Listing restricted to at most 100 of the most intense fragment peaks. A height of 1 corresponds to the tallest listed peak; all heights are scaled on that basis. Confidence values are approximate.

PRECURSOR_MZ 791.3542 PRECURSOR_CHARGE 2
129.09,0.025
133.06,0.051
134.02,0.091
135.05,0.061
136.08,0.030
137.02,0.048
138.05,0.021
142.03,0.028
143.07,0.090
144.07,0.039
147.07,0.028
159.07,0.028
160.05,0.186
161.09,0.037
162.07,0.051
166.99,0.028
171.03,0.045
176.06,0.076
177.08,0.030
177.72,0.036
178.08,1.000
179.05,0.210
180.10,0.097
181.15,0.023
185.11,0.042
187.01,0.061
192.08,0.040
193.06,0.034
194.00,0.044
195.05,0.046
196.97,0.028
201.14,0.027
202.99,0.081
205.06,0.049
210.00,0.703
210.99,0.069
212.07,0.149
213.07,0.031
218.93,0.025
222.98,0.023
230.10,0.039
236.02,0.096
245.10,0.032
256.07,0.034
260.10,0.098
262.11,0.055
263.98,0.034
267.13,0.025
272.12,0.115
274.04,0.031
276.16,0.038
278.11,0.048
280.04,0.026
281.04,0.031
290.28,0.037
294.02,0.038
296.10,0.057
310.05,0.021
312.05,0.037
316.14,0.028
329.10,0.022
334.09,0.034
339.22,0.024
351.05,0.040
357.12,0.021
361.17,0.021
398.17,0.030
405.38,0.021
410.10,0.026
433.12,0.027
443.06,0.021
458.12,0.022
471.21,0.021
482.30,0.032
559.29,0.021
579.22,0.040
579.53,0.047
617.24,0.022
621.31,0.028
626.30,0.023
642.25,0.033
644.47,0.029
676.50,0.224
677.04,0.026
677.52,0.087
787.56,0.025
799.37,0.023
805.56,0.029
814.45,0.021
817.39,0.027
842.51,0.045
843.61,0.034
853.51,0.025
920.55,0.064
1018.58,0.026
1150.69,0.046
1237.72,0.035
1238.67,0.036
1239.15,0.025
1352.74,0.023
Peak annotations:
  143.07 b2
  212.07 b3-H2O
  230.10 b3
  272.12 y2
  482.30 y4
  579.53 y5
  676.50 y6
  787.56 y7-H2O
  805.56 y7
  920.55 y8
  1018.58 y9-NH3
  1150.69 y10
  1237.72 y11
  1352.74 y12
Candidate: AASDSDDDEPPPLPR, strong
Mods: none
Monoisotopic mass: 1580.6954 Da
Precursor mass error: -1.0 ppm
Matched intensity: 15%
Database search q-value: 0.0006
Precursor neutral mass: 1580.694 Da
Peptide ends: one end was not made by the enzyme

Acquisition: The proteins underwent trypsin digestion. The fragmentation method was HCD. Low-resolution MS/MS; allow 0.5 m/z on fragment masses.